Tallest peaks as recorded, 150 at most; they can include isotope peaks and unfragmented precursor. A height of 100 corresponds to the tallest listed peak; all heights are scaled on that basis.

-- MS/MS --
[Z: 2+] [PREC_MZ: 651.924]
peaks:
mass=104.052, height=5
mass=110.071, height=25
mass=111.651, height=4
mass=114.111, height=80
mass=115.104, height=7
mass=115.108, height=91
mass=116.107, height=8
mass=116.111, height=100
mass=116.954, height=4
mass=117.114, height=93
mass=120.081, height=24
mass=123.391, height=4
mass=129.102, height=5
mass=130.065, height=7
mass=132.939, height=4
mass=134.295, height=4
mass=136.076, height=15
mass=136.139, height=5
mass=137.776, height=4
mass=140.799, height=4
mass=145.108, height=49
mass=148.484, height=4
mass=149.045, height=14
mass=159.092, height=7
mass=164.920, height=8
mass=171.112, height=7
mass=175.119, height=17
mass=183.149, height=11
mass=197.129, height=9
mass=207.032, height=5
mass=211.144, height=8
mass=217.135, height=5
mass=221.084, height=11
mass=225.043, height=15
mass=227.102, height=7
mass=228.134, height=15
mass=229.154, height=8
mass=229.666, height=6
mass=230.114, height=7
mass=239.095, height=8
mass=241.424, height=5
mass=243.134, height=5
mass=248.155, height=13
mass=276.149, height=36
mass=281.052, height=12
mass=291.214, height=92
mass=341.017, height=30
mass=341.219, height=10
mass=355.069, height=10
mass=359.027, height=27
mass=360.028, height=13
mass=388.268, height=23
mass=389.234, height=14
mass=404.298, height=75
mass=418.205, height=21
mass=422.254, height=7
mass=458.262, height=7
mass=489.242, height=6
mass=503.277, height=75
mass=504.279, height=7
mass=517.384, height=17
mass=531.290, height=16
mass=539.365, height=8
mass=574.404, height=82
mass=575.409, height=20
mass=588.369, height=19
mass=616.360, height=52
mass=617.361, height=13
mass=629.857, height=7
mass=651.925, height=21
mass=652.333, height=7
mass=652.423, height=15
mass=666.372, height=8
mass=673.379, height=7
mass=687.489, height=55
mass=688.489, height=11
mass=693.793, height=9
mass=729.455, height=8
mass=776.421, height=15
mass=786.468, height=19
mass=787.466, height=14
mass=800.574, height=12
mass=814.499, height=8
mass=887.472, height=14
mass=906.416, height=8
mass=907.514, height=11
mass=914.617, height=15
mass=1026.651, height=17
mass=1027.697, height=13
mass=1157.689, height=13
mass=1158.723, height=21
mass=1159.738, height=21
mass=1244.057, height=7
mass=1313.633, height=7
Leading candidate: (itraq4)-MLNLLGILK(itraq4)
Posterior probability: 0.99
Explained intensity: 64%; Cleavages seen: 8 of 8; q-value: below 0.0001; Source protein: Intraflagellar transport protein 81 homolog (Ift81, O35594)
Peak labels: 291.21 y1, 404.30 y2, 517.38 y3, 574.40 y4, 687.49 y5, 800.57 y6, 914.62 y7, 1027.70 y8, 276.15 b1, 389.23 b2, 503.28 b3, 616.36 b4, 786.47 b6, 248.16 a1, 588.37 a4, 651.93 precursor^2, 171.11 internal LG, 228.13 internal LN, 341.22 internal LNL, 104.05 immonium M, 145.11 tag ion, 114.11 reporter ion, 115.10 reporter ion, 115.11 reporter ion, 116.11 reporter ion, 116.11 reporter ion, 117.11 reporter ion, 504.28 b3+i, 575.41 y4+i, 617.36 b4+i, 652.42 precursor^2+i, 688.49 y5+i, 787.47 b6+i

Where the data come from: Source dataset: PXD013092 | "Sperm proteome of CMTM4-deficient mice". Species sampled: Mus musculus. Recorded for this sample: material: sperm; itraq mix: Cmtm4 knockout and wild type. The protease here was trypsin. Instrument: Q Exactive.